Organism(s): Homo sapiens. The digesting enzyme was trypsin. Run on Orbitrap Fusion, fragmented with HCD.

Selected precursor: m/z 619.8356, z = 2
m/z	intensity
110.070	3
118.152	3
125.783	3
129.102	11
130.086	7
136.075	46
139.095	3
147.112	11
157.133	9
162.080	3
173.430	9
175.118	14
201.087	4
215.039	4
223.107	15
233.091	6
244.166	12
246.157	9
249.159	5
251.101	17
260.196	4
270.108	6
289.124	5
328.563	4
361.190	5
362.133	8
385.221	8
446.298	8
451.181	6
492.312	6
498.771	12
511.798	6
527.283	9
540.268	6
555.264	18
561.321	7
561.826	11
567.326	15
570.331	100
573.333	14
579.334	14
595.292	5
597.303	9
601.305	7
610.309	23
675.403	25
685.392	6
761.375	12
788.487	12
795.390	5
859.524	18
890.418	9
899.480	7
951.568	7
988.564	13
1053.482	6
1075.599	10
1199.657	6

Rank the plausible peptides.
YSEAITQSVLK
Probability: 99%
Alternative assignments: none in contention

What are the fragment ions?
147.112: y(1) | 260.196: y(2) | 446.298: y(4) | 675.403: y(6) | 788.487: y(7) | 859.524: y(8) | 988.564: y(9) | 1075.599: y(10) | 251.101: b(2) | 451.181: b(4) | 129.102: y(1)-18 | 130.086: y(1)-17 | 233.091: b(2)-18 | 362.133: b(3)-18 | 223.107: a(2) | 136.075: Y immonium

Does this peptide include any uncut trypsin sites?
It has none.